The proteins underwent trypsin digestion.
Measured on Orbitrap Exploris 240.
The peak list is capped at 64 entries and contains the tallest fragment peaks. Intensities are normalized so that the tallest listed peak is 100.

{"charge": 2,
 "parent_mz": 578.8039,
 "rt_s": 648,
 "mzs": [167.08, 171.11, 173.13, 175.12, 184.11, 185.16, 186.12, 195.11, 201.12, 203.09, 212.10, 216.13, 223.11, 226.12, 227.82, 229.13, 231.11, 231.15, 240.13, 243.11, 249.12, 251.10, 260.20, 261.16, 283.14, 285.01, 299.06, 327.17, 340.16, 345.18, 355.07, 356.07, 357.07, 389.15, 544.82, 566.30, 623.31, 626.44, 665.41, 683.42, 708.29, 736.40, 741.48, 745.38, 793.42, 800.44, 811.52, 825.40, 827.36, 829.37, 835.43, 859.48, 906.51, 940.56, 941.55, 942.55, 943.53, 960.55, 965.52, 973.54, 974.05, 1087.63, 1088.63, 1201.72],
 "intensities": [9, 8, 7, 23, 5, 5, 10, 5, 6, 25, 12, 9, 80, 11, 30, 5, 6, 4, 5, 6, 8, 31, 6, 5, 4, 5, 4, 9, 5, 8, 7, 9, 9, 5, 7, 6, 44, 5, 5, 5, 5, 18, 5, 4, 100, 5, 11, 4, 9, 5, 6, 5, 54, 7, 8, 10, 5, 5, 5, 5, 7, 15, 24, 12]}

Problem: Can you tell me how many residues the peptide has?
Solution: 10 residues long.

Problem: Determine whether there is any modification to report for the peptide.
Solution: No, none.

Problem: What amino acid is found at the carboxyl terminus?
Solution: Arginine (R)

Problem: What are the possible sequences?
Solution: SYIGLGYVER
How sure: confident

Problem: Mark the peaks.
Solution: IG internal (171.11), y1 (175.12), a2 (223.11), b2 (251.10), y4 (566.30), y5 (623.31), y6 (736.40), y7 (793.42), b8-H2O (835.43), y8 (906.51)

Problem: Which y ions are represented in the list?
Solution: y1, y4, y5, y6, y7 and y8.